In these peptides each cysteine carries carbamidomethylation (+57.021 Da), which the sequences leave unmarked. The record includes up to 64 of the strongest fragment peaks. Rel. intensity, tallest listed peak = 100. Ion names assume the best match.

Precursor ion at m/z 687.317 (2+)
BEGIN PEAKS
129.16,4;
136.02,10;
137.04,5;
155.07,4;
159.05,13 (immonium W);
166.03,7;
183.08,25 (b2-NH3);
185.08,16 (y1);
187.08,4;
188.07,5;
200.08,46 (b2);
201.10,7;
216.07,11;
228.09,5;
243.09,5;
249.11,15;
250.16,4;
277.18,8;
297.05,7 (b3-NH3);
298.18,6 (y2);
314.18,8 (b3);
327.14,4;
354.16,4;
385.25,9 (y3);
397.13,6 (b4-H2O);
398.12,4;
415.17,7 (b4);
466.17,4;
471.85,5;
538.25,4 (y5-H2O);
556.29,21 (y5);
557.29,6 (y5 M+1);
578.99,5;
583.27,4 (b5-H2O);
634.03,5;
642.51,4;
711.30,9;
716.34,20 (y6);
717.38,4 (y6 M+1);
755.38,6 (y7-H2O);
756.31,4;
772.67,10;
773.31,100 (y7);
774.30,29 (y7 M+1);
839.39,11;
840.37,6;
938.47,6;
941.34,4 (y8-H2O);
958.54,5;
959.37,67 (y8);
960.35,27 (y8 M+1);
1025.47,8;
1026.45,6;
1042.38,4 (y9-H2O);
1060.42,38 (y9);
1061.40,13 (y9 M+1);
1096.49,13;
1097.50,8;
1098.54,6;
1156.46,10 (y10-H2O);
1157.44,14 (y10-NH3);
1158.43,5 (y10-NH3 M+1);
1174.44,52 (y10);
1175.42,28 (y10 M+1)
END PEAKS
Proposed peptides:
- AQNTWGCGNSLR[+10.0083] (confident, 99%)
Modified residues: a heavy SILAC label on R12
Molecular formula: C49[13C]6H86N16[15N]4O19S
Intensity explained: 73%
Backbone bonds with an ion: 9 of 11
From protein: Prelamin-A/C (LMNA, P02545)
Protein's organism: Homo sapiens
Neutral mass: 1372.619 Da

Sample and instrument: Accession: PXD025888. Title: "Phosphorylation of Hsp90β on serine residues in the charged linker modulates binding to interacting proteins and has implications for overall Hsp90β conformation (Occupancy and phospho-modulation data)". Species: Homo sapiens. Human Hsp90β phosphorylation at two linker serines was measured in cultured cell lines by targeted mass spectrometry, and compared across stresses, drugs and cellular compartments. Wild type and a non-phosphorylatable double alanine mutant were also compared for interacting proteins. For these measurements the instrument was Orbitrap Fusion. Low-resolution MS/MS; allow 0.5 m/z on fragment masses.